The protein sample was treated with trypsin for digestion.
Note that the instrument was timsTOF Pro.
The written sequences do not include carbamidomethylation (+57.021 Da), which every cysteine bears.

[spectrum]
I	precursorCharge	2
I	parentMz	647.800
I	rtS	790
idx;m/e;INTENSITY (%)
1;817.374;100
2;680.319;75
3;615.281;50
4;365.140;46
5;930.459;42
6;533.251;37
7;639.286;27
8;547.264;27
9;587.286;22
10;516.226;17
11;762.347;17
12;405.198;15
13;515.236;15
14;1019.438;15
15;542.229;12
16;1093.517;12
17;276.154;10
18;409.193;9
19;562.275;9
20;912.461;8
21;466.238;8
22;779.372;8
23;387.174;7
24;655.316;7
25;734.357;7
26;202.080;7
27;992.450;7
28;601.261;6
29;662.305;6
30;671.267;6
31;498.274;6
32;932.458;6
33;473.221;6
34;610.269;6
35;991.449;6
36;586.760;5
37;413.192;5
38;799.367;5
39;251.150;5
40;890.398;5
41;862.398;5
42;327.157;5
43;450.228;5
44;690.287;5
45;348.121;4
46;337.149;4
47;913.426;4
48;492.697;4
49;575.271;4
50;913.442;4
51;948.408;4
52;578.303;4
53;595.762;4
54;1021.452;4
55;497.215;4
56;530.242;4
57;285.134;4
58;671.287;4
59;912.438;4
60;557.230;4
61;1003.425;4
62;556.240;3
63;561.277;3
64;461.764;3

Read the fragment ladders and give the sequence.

Neutral mass 1293.585 Da (precursor m/z 647.800, 2+).

y series, C-terminal end first, starting from the mass of water plus a proton (19.018):
y2 276.154: +257.136 = a mass that would fit A + W, or E + K, or R + T
y3 405.198: +129.044 = E
y4 533.251: +128.053 = Q
y5 680.319: +147.068 = F
y6 817.374: +137.055 = H
y7 930.459: +113.085 = L/I
y8 1093.517: +163.058 = Y
Step from the last y ion to MH+: 201.08 = a mass that would fit N + S

b-ion ladder, read starting at the N-terminus, from a single proton (1.007):
b2 202.080: +201.073 = a mass that would fit N + S
b3 365.140: +163.060 = Y
b5 615.281: +250.141 = a mass that would fit H + L/I
b6 762.347: +147.066 = F
b7 890.398: +128.051 = Q
b8 1019.438: +129.040 = E
Delta (MH+ - H2O - last b): 257.14 = a mass that would fit E + K, or R + T

Putting the steps together: [201.073]YLHFQE[257.136]. This is not a full sequence. Leu and Ile weigh the same, so both are written L.

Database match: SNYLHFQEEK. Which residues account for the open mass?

Gap 201.073 -> SN (201.075)
Gap 257.136 -> EK (257.138)
Total: 1293.599 Da calculated, 1293.585 Da from the precursor.

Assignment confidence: 0.99
Fragment matches: 276.154 -> y2+; 405.198 -> y3+; 533.251 -> y4+; 680.319 -> y5+; 817.374 -> y6+; 409.193 -> y6++; 930.459 -> y7+; 1093.517 -> y8+; 547.264 -> y8++; 202.080 -> b2+; 365.140 -> b3+; 615.281 -> b5+; 762.347 -> b6+; 890.398 -> b7+; 1019.438 -> b8+; 515.236 -> y4-H2O+; 516.226 -> y4-NH3+; 662.305 -> y5-H2O+; 799.367 -> y6-H2O+; 912.461 -> y7-H2O+; 913.442 -> y7-NH3+; 595.762 -> y9-NH3++; 348.121 -> b3-NH3+; 337.149 -> a3+; 587.286 -> a5+; 734.357 -> a6+; 991.449 -> a8+; 639.286 -> p-NH3++; 251.150 -> internal LH; 413.192 -> internal HFQ; 542.229 -> internal HFQE; 561.277 -> internal YLHF; 992.450 -> a8+ isotope